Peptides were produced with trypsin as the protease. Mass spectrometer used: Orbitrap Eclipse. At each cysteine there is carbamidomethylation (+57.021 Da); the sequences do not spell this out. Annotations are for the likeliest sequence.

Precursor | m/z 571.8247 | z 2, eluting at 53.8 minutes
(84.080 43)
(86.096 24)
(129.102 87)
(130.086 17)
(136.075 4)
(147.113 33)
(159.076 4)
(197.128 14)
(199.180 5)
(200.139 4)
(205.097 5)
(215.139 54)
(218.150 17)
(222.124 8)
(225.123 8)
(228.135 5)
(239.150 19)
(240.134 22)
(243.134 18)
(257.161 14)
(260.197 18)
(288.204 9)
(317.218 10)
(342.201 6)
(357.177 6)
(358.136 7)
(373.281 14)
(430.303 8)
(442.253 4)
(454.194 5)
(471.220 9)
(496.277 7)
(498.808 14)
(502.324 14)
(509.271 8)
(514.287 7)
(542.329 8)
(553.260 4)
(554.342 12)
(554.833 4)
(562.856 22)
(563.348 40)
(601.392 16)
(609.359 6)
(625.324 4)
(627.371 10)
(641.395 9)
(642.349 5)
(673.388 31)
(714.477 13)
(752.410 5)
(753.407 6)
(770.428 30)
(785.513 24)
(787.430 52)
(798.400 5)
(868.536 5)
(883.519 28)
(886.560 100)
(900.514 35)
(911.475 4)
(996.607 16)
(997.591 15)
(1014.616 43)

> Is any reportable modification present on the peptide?
None.

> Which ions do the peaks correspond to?
y1 +K at 147.11, y2 +L at 260.20, y3 +G at 317.22, y4 +L at 430.30, y6 +QD at 673.39, y7 +N at 787.43, y8 +L at 900.51, b2 +LE at 243.13, y1-H2O at 129.10, y1-NH3 at 130.09, b2-H2O at 225.12, a2 at 215.14, int. ELN at 357.18, int. NQD at 358.14, int. LNQD at 471.22, K-NH3 immonium at 84.08, L/I immonium at 86.10

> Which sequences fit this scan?
LELNQDLGLK, high, 99%

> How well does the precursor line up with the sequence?
Expected m/z 571.8244; deviation +0.5 ppm.

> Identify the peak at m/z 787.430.
m/z: 787.430 | Ion: y7 | Description: the last 7 residues (NQDLGLK), charge 1+